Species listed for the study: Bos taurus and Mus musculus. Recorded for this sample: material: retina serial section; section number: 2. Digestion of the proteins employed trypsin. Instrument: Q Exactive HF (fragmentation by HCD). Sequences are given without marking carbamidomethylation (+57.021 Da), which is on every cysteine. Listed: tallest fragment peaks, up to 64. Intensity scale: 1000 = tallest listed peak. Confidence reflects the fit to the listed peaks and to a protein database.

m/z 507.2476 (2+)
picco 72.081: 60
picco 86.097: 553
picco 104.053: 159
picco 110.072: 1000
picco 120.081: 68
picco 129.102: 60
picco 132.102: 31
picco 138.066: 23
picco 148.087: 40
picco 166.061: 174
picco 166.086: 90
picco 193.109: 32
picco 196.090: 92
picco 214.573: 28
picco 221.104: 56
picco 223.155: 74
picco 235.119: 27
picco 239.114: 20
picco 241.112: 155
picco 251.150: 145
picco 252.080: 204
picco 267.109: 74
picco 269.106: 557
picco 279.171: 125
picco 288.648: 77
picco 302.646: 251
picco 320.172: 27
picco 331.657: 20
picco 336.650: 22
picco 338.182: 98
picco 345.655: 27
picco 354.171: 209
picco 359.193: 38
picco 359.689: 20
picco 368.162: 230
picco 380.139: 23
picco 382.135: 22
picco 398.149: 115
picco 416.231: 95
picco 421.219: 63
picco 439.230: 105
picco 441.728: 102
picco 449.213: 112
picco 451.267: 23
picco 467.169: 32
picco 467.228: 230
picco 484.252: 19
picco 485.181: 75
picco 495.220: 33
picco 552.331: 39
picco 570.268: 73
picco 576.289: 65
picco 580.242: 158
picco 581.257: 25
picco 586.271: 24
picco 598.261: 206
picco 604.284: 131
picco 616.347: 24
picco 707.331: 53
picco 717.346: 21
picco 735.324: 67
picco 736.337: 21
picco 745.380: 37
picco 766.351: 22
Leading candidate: MHESLHLF, high, 99%
Modifications: none
Molecular formula: C46H68N12O12S
Matched intensity: 66%
Backbone bonds with an ion: 7 of 7
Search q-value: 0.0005
Termini: one end was not made by the enzyme
Residues whose order the peaks leave open: none
Ions assigned:
ion	m/z
H immonium	110.072
b2	269.106
L/I immonium	86.097
b6^2+	368.162
int. HESL	467.228
b5	598.261
M immonium	104.053
a2	241.112
int. LH	251.150
y2	279.171
b3	398.149
y7^2+	441.728
int. SLH	338.182
y3	416.231
y1	166.086
b4	485.181
int. LH-CO	223.155
int. HE	267.109
a5	570.268
F immonium	120.081
b6	735.324
a6	707.331
y6	745.380
b4-H2O	467.169
int. SLH-H2O	320.172
y5	616.347
int. SLHL	451.267
b3-H2O	380.139
int. HE-CO	239.114